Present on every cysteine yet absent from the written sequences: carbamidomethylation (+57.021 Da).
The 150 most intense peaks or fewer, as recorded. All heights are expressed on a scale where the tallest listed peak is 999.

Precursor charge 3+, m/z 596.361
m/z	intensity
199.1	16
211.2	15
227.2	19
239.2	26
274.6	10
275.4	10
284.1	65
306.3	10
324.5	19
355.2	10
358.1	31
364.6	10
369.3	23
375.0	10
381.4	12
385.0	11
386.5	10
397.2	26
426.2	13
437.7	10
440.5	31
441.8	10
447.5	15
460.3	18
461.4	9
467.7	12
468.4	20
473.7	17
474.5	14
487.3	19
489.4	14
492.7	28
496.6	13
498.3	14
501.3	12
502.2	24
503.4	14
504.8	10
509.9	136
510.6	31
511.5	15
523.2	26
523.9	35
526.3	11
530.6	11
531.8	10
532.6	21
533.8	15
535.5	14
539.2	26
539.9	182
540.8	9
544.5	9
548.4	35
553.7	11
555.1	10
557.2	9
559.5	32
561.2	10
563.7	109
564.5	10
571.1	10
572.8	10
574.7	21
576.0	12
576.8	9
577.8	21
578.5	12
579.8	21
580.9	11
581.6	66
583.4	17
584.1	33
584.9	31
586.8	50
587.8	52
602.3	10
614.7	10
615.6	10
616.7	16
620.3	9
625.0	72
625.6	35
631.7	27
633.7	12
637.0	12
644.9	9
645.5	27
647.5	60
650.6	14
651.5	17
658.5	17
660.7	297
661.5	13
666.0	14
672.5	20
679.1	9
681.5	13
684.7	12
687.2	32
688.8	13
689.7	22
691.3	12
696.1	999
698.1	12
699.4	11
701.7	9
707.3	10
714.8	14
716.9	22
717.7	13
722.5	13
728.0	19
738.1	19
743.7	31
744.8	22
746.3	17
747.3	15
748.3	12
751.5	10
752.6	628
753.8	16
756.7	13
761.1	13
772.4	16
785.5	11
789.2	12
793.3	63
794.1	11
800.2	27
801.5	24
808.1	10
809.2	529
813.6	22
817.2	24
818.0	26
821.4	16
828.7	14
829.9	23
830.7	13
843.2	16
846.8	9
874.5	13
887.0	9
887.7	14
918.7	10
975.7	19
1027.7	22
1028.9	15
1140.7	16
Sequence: GILIAASDTKGIVSSVKK, 0.99
Intensity explained: 54%
Bonds covered: 10 of 17
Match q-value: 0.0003
Residues the ladder does not order: G1-I2, T9-G11, S14-K18
What each peak is: b(4) at 397.2, y(10)++ at 523.9, y(16)+++ at 539.9, y(5) at 548.4, y(11)++ at 581.6, y(12)++ at 625.0, y(6) at 647.5, y(13)++ at 660.7, y(14)++ at 696.1, y(15)++ at 752.6, y(16)++ at 809.2, b(11) at 1027.7, b(11) iso1 at 1028.9

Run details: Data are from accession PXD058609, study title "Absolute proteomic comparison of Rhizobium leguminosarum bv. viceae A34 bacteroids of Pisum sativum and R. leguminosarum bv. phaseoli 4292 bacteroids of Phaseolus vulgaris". Bacteroid proteomes of near isogenic Rhizobium leguminosarum strains were compared between pea nodules (bv. viciae A34) and common bean nodules (bv. phaseoli 4292). Absolute protein abundance was measured with a Hi3 spike-in standard, using three biological replicates each run three times. Sample conditions: material: root nodule bacteroids. Cleaved with trypsin. Fragmentation by CID; spectra measured on LTQ Orbitrap. MS2 resolution: low (0.5 m/z tolerance).